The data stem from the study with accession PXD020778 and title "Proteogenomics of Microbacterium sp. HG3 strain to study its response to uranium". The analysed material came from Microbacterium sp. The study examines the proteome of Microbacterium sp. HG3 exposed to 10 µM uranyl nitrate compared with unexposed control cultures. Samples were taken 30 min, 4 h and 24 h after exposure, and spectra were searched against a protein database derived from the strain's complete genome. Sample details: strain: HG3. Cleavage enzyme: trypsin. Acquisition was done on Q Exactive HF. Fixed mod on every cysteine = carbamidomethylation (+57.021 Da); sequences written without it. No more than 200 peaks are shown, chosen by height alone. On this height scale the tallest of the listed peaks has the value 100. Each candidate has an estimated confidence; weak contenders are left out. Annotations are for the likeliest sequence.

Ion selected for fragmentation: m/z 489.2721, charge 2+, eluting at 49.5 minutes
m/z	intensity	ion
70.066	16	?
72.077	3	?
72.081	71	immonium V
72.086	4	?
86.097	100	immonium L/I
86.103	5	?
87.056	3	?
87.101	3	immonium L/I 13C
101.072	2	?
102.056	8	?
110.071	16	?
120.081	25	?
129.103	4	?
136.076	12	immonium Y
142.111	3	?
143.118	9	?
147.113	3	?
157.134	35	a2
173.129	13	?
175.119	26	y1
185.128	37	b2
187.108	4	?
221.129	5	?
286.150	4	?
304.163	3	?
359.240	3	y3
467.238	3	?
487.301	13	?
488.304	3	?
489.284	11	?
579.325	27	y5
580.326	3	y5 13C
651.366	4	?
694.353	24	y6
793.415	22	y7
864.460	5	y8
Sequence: LAVDGYLAR [0.65]; alternatively IAVDGYLAR [0.25]
These differ only by I and L, which have the same mass.